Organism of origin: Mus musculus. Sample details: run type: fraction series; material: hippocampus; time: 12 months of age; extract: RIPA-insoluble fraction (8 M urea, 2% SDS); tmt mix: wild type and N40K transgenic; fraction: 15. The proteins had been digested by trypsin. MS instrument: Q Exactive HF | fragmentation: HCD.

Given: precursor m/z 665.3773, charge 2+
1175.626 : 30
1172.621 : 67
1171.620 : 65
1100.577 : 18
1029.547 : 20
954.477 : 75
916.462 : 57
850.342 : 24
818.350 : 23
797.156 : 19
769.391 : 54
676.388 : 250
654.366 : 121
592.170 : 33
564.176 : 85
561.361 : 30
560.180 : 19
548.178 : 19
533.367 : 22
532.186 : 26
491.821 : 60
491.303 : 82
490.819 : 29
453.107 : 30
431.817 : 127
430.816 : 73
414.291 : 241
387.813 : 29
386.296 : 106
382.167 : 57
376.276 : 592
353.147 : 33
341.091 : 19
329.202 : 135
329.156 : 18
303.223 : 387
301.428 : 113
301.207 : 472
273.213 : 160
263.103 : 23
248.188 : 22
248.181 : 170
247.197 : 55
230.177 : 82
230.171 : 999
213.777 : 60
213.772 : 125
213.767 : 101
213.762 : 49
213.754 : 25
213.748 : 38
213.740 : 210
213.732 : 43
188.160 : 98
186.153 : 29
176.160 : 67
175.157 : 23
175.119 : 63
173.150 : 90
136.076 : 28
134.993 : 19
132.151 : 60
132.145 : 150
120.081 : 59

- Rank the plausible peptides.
  [TMT6plex]-ALFDYDK[TMT6plex] - 99%

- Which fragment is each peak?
  120.081: immonium F
136.076: immonium Y
230.171: intact tag
273.213: a1
301.207: b1
376.276: y1
386.296: a2
414.291: b2
491.303: y2
533.367: a3
561.361: b3
654.366: y3
676.388: b4
769.391: y4
916.462: y5
954.477: b6
1029.547: y6

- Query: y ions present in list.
  y1, y2, y3, y4, y5 and y6.

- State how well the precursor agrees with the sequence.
  Expected m/z 665.3764; deviation +1.4 ppm.